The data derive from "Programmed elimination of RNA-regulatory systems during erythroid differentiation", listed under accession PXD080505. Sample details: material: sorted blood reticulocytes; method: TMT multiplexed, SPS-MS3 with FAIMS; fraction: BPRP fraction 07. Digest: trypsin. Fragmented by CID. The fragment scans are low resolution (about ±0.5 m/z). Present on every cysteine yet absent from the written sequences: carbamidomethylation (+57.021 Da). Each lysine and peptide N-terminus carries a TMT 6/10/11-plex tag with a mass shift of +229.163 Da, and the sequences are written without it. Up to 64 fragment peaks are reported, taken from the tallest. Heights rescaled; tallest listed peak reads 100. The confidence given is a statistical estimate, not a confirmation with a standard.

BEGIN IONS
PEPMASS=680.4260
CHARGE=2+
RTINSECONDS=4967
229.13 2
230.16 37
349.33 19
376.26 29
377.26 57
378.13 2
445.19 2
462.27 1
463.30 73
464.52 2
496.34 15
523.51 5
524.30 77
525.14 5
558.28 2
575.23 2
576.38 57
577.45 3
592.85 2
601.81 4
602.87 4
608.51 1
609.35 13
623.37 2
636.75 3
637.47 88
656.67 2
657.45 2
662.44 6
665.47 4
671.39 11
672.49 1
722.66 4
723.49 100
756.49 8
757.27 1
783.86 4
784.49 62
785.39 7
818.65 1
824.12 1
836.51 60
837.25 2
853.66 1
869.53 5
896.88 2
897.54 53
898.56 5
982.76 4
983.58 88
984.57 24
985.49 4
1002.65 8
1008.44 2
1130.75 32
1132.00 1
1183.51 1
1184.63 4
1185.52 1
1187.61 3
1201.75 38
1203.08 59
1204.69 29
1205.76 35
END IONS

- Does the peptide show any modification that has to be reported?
  None to report.

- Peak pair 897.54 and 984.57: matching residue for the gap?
  The residue matching the gap of 87.03 is serine (S), residue mass 87.03.

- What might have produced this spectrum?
  FFLFLSK
Posterior probability: 0.99

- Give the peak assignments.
  - 349.33: a1
- 376.26: y1
- 377.26: b1
- 378.13: b1 iso1
- 463.30: y2
- 496.34: a2
- 524.30: b2
- 525.14: b2 iso1
- 576.38: y3
- 577.45: y3 iso1
- 609.35: a3
- 637.47: b3
- 671.39: prec-H2O++
- 723.49: y4
- 756.49: a4
- 784.49: b4
- 785.39: b4 iso1
- 836.51: y5
- 869.53: a5
- 897.54: b5
- 898.56: b5 iso1
- 983.58: y6
- 984.57: b6
- 985.49: b6 iso1

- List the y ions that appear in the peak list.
  y1, y2, y3, y4, y5 and y6.

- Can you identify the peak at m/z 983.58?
  m/z 983.58 is identified as y6, representing the last 6 residues (FLFLSK), charge 1+.